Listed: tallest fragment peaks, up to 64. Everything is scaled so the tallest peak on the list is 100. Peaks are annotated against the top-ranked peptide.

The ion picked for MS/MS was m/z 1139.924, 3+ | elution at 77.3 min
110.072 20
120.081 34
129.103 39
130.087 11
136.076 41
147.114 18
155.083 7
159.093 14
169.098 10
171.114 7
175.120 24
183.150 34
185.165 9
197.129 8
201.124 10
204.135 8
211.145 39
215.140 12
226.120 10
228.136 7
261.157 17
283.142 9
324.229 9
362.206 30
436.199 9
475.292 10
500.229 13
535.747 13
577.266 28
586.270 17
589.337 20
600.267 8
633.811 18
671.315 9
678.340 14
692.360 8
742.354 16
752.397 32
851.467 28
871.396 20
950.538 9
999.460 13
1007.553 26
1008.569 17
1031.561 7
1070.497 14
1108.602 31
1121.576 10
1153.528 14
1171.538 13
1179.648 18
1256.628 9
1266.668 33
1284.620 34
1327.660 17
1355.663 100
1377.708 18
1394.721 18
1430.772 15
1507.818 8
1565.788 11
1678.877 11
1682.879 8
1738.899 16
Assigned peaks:
mz,ion
1355.663,b13
136.076,Y immonium
211.145,int(PL)
129.103,y1-H2O
1284.620,b12
183.150,int(PL-CO)
1266.668,y13
752.397,y7
1108.602,y11
362.206,y4
577.266,b11-H2O++
851.467,y8
1007.553,y10
589.337,y6
871.396,b8
633.811,b12-H2O++
1394.721,y14
147.114,y1
1377.708,y14-NH3
1179.648,y12
1327.660,a13
586.270,b11++
261.157,y3
1738.899,y18
742.354,b7
678.340,b13++
1153.528,b11-H2O
1070.497,b10
999.460,b9
535.747,b10++
1171.538,b11
500.229,b9++
215.140,int(TL)
1678.877,b16
130.087,y1-NH3
1565.788,b15
201.124,int(SI)
169.098,int(AP)
475.292,y5
436.199,b8++
1256.628,a12
950.538,y9
671.315,b6
324.229,int(PLI)
1507.818,y15
600.267,b5
204.135,y2
197.129,int(TL-H2O)
228.136,int(NI)
1031.561,y21++
171.114,int(IG)
Top candidate: NRAEEAAEQATLAPLIGSSIQSATGVVYNITGGK selected as M+1, probability 90%
Modified residues: none
Calculated monoisotopic mass: 3415.7583 Da
Order taken from the database: N1-E5, P14-L15, G17-S19

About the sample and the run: The peptides come from proteins digested with trypsin. The experiment used HCD for fragmentation.